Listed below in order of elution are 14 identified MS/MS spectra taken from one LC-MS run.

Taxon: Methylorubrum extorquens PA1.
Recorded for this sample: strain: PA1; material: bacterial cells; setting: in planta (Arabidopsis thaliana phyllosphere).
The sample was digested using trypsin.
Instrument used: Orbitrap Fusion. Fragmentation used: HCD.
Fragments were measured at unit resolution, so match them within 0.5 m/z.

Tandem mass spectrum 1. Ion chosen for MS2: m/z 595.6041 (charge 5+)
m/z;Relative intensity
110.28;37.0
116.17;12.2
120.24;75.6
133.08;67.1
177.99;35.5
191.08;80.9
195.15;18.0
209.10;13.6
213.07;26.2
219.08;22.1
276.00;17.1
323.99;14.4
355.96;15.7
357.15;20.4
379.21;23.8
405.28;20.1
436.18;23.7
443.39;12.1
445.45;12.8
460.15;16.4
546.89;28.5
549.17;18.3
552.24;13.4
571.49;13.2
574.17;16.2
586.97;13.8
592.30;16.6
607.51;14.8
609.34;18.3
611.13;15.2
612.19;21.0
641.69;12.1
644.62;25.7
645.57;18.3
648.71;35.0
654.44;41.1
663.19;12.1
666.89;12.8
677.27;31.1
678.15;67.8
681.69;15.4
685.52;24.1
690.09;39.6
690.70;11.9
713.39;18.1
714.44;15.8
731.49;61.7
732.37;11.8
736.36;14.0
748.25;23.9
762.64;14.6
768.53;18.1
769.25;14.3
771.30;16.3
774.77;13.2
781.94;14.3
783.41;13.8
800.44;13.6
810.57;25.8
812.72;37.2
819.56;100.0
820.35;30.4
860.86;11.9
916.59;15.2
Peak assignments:
y2 +HG: 213.07
y4 +SC[+57.0215]: 460.15
y6 +GC[+57.0215]: 677.27
y7 +A: 748.25
y8++ +H: 443.39
y11++ +GC[+57.0215]D: 609.34
y13++ +HA: 713.39
y15++ +PD: 819.56
y17++ +GH: 916.59
y18+++ +E: 654.44
y19+++ +A: 678.15
y20+++ +C[+57.0215]: 731.49
y22+++ +DE: 812.72
b2 +AF: 219.08
b3 +C[+57.0215]: 379.21
b6 +C[+57.0215]DE: 783.41
y2-H2O: 195.15
a2: 191.08
imm. F: 120.24
Rank 1: AFC[+57.0215]C[+57.0215]DEC[+57.0215]AEGHPDHAGC[+57.0215]DHAGC[+57.0215]SC[+57.0215]HG (0.99)
Calculated mass: 2972.9836 Da
Mass error: +0.2 ppm
Cleavages seen: 15 of 25
Measured neutral mass: 2972.984 Da

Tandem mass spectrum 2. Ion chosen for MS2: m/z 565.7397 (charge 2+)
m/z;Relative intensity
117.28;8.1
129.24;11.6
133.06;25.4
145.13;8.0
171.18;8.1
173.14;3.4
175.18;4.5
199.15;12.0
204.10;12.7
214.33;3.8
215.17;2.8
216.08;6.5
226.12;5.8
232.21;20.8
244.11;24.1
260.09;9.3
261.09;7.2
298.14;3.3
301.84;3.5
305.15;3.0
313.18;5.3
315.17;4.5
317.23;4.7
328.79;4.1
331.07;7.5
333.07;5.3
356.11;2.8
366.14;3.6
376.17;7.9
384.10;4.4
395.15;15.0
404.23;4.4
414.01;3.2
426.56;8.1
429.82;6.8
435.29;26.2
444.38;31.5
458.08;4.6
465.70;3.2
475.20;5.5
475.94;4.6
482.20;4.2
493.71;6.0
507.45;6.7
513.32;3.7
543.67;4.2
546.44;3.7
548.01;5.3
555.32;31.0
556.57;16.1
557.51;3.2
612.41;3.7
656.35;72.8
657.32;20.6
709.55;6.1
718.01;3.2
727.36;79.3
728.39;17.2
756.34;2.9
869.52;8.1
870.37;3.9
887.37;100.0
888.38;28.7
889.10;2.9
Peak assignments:
y1 +R: 175.18
y2 +G: 232.21
y3 +Y: 395.15
y4 +C[+57.0215]: 555.32
y5 +T: 656.35
y5++: 328.79
y6 +A: 727.36
y7 +C[+57.0215]: 887.37
y7++: 444.38
y8++ +V: 493.71
b2 +SG: 145.13
b3 +V: 244.11
b4 +C[+57.0215]: 404.23
b5 +A: 475.20
y7-H2O++: 435.29
b3-H2O: 226.12
a4: 376.17
y5 13C: 657.32
y6 13C: 728.39
y7 13C: 888.38
Rank 1: SGVC[+57.0215]ATC[+57.0215]YGR (0.99)
Calculated mass: 1129.4645 Da
Mass error: +0.3 ppm
Cleavages seen: 8 of 9
Measured neutral mass: 1129.465 Da

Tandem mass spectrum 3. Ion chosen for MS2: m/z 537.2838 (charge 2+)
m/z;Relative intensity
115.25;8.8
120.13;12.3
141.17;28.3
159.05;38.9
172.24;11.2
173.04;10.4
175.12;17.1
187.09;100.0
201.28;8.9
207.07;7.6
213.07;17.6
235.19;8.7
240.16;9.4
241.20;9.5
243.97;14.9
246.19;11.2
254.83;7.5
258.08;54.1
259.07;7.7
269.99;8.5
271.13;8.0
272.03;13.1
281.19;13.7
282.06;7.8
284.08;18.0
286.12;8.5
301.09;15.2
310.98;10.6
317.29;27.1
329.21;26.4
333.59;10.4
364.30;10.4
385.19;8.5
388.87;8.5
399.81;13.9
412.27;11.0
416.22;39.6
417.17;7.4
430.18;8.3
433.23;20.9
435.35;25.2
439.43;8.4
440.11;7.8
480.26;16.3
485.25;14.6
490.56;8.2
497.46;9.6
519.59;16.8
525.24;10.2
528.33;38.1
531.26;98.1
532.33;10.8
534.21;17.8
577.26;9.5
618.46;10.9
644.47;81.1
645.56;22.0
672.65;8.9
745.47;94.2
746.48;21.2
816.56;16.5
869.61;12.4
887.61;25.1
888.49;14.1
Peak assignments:
y1 +R: 175.12
y2 +A: 246.19
y3 +A: 317.29
y4 +V: 416.22
y5 +D: 531.26
y6 +I: 644.47
y7 +T: 745.47
y8 +A: 816.56
y9 +A: 887.61
b2 +GE: 187.09
b3 +A: 258.08
b4 +A: 329.21
b5 +T: 430.18
b3-H2O: 240.16
b5-H2O: 412.27
b6-H2O: 525.24
a2: 159.05
a4: 301.09
precursor-H2O++: 528.33
y4 13C: 417.17
y5 13C: 532.33
y6 13C: 645.56
y7 13C: 746.48
y9 13C: 888.49
Rank 1: GEAATIDVAAR (0.99)
Calculated mass: 1072.5513 Da
Mass error: +1.6 ppm
Cleavages seen: 9 of 10
Measured neutral mass: 1072.553 Da

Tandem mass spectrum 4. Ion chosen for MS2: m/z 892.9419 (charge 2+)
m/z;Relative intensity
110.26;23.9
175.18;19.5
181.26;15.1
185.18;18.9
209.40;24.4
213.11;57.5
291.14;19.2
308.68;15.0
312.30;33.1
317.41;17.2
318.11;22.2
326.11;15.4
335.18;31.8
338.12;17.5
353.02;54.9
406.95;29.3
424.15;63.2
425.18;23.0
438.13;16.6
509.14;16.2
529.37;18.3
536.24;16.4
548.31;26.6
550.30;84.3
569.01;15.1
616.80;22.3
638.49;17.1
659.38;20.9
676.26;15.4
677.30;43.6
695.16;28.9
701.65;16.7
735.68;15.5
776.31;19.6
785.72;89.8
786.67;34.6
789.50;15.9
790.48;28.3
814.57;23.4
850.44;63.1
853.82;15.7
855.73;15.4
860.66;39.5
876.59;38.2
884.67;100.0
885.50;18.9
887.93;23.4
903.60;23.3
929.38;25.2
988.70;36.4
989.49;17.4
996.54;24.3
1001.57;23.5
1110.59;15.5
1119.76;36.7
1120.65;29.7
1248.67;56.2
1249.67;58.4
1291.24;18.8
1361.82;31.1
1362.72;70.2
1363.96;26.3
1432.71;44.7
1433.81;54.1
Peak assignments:
y1 +R: 175.18
y4 +IME: 548.31
y6 +LQ: 789.50
y7 +A: 860.66
y8 +Q: 988.70
y9 +M: 1119.76
y10 +E: 1248.67
y11 +L: 1361.82
y12 +A: 1432.71
y13++ +H: 785.72
b3 +NTH: 353.02
b4 +A: 424.15
b9: 996.54
y5-NH3: 659.38
b3-H2O: 335.18
a6: 638.49
y5 or b12++: 676.26
imm. H: 110.26
b4 13C: 425.18
y9 13C: 1120.65
Rank 1: NTHALEMQALQIMER (0.99)
Calculated mass: 1783.8709 Da
Mass error: -0.9 ppm
Cleavages seen: 10 of 14
Measured neutral mass: 1783.869 Da

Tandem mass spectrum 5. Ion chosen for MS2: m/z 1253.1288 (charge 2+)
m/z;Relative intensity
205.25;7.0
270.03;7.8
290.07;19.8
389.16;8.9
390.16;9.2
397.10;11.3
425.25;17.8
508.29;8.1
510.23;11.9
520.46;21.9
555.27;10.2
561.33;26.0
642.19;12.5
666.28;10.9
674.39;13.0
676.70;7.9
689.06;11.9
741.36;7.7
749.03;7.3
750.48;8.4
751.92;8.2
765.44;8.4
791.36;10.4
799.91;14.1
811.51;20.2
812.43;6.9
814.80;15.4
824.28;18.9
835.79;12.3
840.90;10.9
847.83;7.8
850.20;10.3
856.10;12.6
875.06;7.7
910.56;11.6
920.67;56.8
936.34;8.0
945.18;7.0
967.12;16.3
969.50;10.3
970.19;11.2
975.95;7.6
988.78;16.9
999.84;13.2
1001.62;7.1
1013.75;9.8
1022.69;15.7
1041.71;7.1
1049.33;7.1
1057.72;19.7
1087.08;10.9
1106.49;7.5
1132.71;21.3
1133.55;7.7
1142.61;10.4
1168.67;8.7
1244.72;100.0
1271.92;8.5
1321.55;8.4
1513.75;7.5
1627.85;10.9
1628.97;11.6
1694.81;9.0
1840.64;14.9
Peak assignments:
y5: 561.33
y6 +I: 674.39
y7 +H: 811.51
y8 +V: 910.56
y9 +F: 1057.72
y11 +DV: 1271.92
y14 +GGK: 1513.75
y15 +N: 1627.85
y15++: 814.80
y17++ +PD: 920.67
b4: 425.25
b6 +IQ: 666.28
b10: 1049.33
b11 +G: 1106.49
b16: 1694.81
a5: 510.23
y7 13C: 812.43
y15 13C: 1628.97
Rank 1: GYGFIQPDNGGKDVFVHISAVER (0.99)
Calculated mass: 2504.2448 Da
Mass error: -0.7 ppm
Cleavages seen: 12 of 22
Measured neutral mass: 2504.243 Da

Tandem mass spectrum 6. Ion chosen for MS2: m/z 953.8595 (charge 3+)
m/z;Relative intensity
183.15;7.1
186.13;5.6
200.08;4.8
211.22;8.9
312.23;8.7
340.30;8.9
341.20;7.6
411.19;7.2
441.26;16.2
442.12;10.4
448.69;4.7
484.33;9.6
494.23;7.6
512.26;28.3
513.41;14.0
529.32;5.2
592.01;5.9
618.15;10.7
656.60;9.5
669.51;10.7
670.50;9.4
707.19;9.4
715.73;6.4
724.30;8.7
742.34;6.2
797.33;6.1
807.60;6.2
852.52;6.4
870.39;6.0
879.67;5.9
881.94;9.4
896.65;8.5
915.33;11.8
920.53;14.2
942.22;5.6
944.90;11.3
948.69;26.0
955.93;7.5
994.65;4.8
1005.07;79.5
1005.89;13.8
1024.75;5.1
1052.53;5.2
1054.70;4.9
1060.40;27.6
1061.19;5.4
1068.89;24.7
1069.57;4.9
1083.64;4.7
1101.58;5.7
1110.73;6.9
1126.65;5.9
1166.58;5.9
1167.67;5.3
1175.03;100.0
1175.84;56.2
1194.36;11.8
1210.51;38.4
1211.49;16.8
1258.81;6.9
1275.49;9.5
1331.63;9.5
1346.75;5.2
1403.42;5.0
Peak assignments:
y7: 669.51
y9 +VK: 896.65
y10 +K: 1024.75
y19++: 955.93
y20++ +P: 1005.07
y21++ +Q: 1068.89
y23++ +PD: 1175.03
y24++ +A: 1210.51
y26++ +IE: 1331.63
y27+++ +P: 920.53
b3 +TPI: 312.23
b4 +E: 441.26
b5 +A: 512.26
b7 +PD: 724.30
b8 +Q: 852.52
b5-H2O: 494.23
a5: 484.33
Rank 1: TPIEAPDQPPGSFANVVDKVKPGVVAVK (0.90)
Calculated mass: 2858.5542 Da
Mass error: +0.9 ppm
Cleavages seen: 11 of 27
Measured neutral mass: 2858.557 Da

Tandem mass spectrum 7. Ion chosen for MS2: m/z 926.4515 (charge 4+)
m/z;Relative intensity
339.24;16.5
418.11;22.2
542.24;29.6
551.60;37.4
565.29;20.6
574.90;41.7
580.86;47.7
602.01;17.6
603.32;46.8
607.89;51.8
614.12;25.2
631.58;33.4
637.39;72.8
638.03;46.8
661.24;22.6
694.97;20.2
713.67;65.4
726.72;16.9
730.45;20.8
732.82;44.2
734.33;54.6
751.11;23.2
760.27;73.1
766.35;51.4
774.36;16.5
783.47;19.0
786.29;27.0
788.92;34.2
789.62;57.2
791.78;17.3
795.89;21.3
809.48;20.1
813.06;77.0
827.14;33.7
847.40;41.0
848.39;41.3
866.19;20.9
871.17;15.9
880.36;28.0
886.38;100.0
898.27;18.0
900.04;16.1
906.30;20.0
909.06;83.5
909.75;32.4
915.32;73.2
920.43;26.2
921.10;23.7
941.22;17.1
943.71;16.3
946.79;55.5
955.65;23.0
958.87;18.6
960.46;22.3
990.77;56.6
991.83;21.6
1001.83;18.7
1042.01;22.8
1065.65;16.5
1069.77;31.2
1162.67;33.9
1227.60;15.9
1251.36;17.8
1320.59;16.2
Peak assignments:
y4: 418.11
y6 +NA: 603.32
y7 +M: 734.33
y8 +L: 847.40
y9 +L: 960.46
y11 +DS: 1162.67
y13 +AS: 1320.59
y16++ +GTS: 783.47
b10++: 551.60
b15++: 827.14
b18++ +SVA: 955.65
b18+++: 637.39
b20++ +VE: 1069.77
b20+++: 713.67
b22+++ +GT: 766.35
b24++ +SA: 1227.60
b26+++ +SD: 886.38
b27+++ +S: 915.32
b29+++ +LL: 990.77
y27+++ or b17++: 920.43
Rank 1: GRIEGFEGVRDLEGHSVAVEGTSASDSLLMNAEGGR (0.99)
Calculated mass: 3701.7704 Da
Mass error: +1.8 ppm
Cleavages seen: 14 of 35
Measured neutral mass: 3701.777 Da

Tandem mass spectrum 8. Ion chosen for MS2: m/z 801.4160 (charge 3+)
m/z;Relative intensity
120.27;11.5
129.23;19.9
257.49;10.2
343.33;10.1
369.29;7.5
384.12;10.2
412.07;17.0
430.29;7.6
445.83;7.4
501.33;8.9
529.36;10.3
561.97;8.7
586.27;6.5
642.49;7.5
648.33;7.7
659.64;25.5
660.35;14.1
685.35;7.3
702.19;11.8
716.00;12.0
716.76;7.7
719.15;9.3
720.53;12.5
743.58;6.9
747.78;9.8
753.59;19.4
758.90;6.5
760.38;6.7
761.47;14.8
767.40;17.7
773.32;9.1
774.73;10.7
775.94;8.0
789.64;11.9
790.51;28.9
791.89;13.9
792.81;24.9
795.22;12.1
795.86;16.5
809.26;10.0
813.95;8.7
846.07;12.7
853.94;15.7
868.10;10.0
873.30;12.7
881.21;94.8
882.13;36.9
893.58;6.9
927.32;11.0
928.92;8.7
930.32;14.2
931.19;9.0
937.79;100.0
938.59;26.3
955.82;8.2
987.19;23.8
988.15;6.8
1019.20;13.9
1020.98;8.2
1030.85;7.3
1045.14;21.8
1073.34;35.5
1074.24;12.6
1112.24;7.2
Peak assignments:
y12++: 659.64
y14++ +WI: 809.26
y16++ +GS: 881.21
y17++ +I: 937.79
y18++ +V: 987.19
y20++ +GD: 1073.34
y21+++ +L: 753.59
b5: 430.29
b6 +V: 529.36
b7 +I: 642.49
b16++: 774.73
b22+++: 743.58
y3-NH3: 369.29
y13++ or y20+++: 716.00
Rank 1: SGLGDVIGSWIGHGPNREIAPNR (0.90)
Calculated mass: 2401.2251 Da
Mass error: +0.4 ppm
Cleavages seen: 9 of 22
Measured neutral mass: 2401.226 Da

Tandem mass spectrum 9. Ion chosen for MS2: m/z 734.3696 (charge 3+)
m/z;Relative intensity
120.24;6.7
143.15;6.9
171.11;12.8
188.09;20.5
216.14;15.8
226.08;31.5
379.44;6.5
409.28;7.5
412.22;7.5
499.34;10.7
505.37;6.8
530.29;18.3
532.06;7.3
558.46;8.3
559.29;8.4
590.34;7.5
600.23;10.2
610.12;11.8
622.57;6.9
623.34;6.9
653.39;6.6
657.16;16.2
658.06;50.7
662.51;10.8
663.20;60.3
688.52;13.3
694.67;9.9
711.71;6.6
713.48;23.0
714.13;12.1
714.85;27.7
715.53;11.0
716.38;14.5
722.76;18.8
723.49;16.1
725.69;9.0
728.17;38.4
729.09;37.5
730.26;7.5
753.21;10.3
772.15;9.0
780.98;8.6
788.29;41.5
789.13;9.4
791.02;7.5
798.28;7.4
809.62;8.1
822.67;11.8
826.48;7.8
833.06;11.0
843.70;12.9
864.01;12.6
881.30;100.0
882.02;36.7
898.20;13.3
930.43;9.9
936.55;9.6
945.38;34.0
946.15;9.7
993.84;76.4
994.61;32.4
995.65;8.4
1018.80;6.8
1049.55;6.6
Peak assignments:
y5: 530.29
y9++: 499.34
y11++ +MD: 622.57
y12++ +A: 658.06
y13++ +I: 714.85
y14++ +F: 788.29
y15++ +W: 881.30
y16++ +Q: 945.38
y17++ +P: 993.84
b2 +NT: 216.14
a2: 188.09
imm. F: 120.24
Rank 1: NTPQWFIAMDRPVDALGNR (0.99)
Calculated mass: 2200.0848 Da
Mass error: +1.0 ppm
Cleavages seen: 9 of 18
Measured neutral mass: 2200.087 Da

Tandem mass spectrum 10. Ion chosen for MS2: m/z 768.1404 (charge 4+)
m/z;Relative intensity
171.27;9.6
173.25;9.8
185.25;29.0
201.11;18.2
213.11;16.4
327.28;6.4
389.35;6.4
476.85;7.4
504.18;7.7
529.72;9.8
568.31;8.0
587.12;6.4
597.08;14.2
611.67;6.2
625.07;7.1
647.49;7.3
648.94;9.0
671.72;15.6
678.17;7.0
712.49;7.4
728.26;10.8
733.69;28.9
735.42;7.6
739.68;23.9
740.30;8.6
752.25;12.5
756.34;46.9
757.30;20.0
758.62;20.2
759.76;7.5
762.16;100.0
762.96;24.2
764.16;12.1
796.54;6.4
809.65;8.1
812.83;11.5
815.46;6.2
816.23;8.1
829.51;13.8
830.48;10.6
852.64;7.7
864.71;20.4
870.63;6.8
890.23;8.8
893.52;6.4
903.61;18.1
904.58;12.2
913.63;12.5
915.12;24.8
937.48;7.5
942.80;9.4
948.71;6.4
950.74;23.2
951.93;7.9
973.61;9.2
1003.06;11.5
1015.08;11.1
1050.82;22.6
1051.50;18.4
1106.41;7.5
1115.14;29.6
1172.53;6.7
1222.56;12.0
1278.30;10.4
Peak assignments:
y11++: 597.08
y16++: 864.71
y17++ +T: 915.12
y18++ +A: 950.74
y19++ +E: 1015.08
y20++ +A: 1050.82
y21++ +E: 1115.14
y23++ +TL: 1222.56
b2 +IV: 213.11
b7: 728.26
a2: 185.25
Rank 1: IVTALETLEAEATGPFHPDAPKEAGTFEK (0.90)
Calculated mass: 3068.5342 Da
Mass error: -0.6 ppm
Cleavages seen: 10 of 28
Measured neutral mass: 3068.532 Da

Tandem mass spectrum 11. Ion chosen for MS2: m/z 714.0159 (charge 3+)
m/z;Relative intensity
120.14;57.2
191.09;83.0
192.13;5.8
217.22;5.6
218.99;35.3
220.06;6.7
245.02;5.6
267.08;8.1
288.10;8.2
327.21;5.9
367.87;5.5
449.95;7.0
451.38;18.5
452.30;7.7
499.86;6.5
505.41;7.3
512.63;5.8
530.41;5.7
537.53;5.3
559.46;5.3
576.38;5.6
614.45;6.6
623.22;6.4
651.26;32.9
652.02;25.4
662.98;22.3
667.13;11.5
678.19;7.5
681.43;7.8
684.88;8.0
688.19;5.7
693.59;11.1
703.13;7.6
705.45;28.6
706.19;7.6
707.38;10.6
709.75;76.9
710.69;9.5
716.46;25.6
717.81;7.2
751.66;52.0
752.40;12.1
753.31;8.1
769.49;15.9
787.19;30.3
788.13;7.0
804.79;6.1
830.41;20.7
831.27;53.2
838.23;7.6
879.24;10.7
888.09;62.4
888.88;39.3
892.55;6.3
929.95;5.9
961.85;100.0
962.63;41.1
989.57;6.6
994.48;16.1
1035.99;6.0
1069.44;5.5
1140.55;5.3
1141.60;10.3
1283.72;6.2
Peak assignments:
y8++: 451.38
y12++: 651.26
y14++ +AE: 751.66
y15++ +A: 787.19
y16++ +S: 830.41
y17++ +D: 888.09
y18++ +F: 961.85
b2 +AF: 218.99
b10++: 505.41
y12-H2O: 1283.72
a2: 191.09
imm. F: 120.14
Rank 1: AFFDSAAEGLDDLAGSIERR (0.99)
Calculated mass: 2139.0233 Da
Mass error: +1.2 ppm
Cleavages seen: 8 of 19
Measured neutral mass: 2139.026 Da

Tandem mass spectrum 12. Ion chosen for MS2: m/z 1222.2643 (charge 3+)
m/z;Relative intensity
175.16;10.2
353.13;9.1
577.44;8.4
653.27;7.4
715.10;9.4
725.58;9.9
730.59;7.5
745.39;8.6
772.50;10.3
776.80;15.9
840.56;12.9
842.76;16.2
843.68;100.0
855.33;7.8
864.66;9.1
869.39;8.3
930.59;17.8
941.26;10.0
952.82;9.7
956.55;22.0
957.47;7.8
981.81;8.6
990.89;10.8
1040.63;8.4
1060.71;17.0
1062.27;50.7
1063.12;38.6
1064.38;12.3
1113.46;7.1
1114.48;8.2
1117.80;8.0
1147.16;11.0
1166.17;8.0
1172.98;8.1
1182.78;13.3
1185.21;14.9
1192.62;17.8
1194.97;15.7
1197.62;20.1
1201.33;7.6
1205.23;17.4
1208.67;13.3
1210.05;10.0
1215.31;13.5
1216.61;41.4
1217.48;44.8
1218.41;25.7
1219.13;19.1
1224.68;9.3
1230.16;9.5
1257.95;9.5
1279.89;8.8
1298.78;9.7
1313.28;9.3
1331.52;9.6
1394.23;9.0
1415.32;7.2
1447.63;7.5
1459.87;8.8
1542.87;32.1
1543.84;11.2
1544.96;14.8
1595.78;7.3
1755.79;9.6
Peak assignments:
y1 +R: 175.16
y8: 930.59
y13: 1542.87
y17++: 990.89
y19+++ +HD: 745.39
b7: 840.56
b10 +SAD: 1113.46
b12 +FA: 1331.52
b19++: 1062.27
precursor-H2O+++: 1216.61
y13 13C: 1543.84
Rank 1: VREIVNESADFATHDPEPDPSELWTDILLEAR (0.90)
Calculated mass: 3663.7693 Da
Mass error: +0.5 ppm
Cleavages seen: 8 of 31
Measured neutral mass: 3663.771 Da

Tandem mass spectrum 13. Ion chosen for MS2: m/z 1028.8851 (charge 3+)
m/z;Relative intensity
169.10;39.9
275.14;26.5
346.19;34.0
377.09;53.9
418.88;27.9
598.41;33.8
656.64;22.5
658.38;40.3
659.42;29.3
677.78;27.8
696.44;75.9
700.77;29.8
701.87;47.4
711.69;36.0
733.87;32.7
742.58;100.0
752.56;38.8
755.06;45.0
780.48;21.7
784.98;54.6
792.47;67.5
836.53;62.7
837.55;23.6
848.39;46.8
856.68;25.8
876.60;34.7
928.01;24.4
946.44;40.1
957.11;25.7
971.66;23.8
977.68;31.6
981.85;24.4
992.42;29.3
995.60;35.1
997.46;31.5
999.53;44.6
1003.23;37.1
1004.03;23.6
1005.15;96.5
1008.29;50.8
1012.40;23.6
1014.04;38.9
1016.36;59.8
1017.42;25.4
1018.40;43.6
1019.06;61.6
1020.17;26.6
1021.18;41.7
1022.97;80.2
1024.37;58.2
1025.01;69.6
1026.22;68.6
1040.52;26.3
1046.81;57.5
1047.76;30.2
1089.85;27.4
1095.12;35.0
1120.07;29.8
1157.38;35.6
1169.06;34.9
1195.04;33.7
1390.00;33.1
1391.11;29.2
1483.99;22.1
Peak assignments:
y8: 836.53
y8++: 418.88
y10 +PL: 1046.81
y13 +PVF: 1390.00
b10: 1040.52
b12++ +DC[+57.0215]: 658.38
b14++ +PA: 742.58
b16++ +VI: 848.39
b18++ +PV: 946.44
a10: 1012.40
y8 13C: 837.55
y10 13C: 1047.76
y13 13C: 1391.11
Rank 1: SPQPSC[+57.0215]KSPADC[+57.0215]PAVIPVFPLPGALLLPR (0.90)
Calculated mass: 3083.6300 Da
Mass error: +1.1 ppm
Cleavages seen: 7 of 28
Measured neutral mass: 3083.633 Da

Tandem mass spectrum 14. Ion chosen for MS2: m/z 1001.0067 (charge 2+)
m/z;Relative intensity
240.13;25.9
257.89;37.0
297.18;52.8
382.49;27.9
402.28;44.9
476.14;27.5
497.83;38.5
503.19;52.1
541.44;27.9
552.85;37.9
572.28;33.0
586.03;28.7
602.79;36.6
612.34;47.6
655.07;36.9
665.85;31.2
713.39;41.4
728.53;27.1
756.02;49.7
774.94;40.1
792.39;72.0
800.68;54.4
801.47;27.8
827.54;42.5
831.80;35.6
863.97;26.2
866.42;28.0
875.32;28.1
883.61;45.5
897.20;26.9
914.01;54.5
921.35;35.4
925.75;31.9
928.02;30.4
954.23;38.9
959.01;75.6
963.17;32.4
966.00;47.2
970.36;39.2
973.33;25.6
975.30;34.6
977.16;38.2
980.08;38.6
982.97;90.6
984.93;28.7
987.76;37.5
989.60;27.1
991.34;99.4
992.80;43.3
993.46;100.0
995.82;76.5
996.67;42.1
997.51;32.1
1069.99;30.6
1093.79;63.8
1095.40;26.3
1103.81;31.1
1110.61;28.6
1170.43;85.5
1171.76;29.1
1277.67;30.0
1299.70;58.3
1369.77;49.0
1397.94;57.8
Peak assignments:
y7: 883.61
y10 +TAD: 1170.43
y10++: 586.03
y13 +AGA: 1369.77
y7-NH3: 866.42
b3-H2O: 240.13
b14-H2O: 1171.76
Rank 1: GTVIGGFAGATADAFTLFER (0.90)
Calculated mass: 2000.0003 Da
Mass error: -0.7 ppm
Cleavages seen: 3 of 19
Measured neutral mass: 1999.999 Da